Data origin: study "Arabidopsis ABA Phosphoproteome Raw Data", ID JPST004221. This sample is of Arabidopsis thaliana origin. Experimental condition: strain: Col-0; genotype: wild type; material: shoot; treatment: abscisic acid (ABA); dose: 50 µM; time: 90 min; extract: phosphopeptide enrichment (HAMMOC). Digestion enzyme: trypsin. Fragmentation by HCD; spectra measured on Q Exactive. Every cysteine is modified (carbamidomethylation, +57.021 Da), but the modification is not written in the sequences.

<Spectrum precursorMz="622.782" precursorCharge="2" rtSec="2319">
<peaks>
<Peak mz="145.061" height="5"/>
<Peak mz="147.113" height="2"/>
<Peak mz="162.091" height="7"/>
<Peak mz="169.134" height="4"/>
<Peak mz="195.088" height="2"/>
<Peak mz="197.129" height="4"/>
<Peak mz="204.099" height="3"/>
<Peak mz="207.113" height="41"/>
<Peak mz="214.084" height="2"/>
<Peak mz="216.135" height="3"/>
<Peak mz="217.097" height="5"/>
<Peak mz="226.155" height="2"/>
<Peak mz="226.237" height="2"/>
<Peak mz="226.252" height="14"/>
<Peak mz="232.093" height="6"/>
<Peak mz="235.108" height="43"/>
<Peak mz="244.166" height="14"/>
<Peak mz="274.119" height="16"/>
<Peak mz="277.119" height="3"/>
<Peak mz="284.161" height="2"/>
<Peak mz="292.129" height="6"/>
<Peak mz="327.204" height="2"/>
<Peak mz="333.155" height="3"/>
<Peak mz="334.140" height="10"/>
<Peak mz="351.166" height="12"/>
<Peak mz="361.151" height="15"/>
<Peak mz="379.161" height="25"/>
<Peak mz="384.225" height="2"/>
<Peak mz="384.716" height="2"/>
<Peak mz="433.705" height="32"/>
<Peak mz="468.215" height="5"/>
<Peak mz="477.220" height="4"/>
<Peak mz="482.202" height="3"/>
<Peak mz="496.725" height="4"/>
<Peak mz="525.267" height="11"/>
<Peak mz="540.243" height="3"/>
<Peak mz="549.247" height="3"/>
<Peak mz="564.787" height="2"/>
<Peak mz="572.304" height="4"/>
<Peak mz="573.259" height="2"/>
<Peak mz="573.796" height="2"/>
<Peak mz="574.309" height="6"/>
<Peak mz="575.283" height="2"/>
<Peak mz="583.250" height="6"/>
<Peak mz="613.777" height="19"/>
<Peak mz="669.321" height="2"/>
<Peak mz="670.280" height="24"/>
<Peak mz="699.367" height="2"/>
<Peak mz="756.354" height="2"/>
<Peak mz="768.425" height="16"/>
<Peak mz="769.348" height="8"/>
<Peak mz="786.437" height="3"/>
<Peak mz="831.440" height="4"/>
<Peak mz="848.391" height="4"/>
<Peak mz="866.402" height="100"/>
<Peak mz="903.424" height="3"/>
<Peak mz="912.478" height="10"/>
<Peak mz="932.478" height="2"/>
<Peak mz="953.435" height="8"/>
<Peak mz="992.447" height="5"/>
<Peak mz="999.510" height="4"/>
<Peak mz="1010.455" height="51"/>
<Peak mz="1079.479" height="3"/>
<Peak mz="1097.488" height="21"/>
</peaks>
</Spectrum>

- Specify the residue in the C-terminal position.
  Lysine [K].

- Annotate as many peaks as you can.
  147.113 (y1 +K) | 244.166 (y2 +P) | 482.202 (y4 +GT(ph)) | 583.250 (y5 +T) | 670.280 (y6 +S) | 769.348 (y7 +V) | 866.402 (y8 +P) | 433.705 (y8++) | 953.435 (y9 +S) | 477.220 (y9++) | 1010.455 (y10 +G) | 1097.488 (y11 +S) | 549.247 (y11++) | 235.108 (b2 +FS) | 292.129 (b3 +G) | 379.161 (b4 +S) | 575.283 (b6 +PV) | 226.155 (y2-H2O) | 327.204 (y3-H3PO4) | 384.225 (y4-H3PO4) | 572.304 (y6-H3PO4) | 768.425 (y8-H3PO4) | 848.391 (y8-H2O) | 384.716 (y8-H3PO4++) | 468.215 (y9-H2O++) | 912.478 (y10-H3PO4) | 992.447 (y10-H2O) | 496.725 (y10-H2O++) | 999.510 (y11-H3PO4) | 1079.479 (y11-H2O) | 540.243 (y11-H2O++) | 217.097 (b2-H2O) | 274.119 (b3-H2O) | 361.151 (b4-H2O) | 903.424 (b10-H3PO4) | 207.113 (a2) | 351.166 (a4) | 573.796 (p-H3PO4++) | 613.777 (p-H2O++) | 145.061 (int SG) | 169.134 (int PV-CO) | 197.129 (int PV) | 214.084 (int SGS-H2O) | 232.093 (int SGS) | 284.161 (int SPV)

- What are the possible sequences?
  FSGSPVSTGT(ph)PK
P(correct): 0.99

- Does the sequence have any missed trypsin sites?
  No missed sites.